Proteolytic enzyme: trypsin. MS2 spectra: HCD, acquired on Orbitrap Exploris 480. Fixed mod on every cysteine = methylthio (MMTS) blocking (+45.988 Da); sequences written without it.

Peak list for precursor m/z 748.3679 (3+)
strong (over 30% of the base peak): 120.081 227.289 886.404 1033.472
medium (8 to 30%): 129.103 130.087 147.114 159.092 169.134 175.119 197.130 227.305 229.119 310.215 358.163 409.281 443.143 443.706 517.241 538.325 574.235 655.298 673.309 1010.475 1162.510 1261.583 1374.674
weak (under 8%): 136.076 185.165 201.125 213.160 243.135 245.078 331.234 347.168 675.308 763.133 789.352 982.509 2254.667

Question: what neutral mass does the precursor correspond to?
The value is 2242.082 Da, the product of (m/z − 1.00728) and 3.

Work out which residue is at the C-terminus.
Arginine (R).

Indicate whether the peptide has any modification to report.
No, none to report.

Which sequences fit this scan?
ESDELVPVLVEFPNQAEGDR - near certain, 99%

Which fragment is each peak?
imm F 120.08
int. VP-CO 169.13
y1+ 175.12
int. LV-CO 185.17
int. VP 197.13
int. VE-CO 201.13
int. LV 213.16
int. VE 229.12
int. EL 243.14
int. DE 245.08
int. LVP 310.22
y3+ 347.17
int. DEL 358.16
int. LVPV 409.28
b4-H2O+ 443.14
y8++ 443.71
y9++ 517.24
int. PVLVE 538.33
b5+ 574.24
b6-H2O+ 655.30
b6+ 673.31
y6+ 675.31
y7+ 789.35
y8+ 886.40
b9+ 982.51
y9+ 1033.47
y10+ 1162.51
y11+ 1261.58
y12+ 1374.67

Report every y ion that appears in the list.
y1, y3, y6, y7, y8, y9, y10, y11 and y12.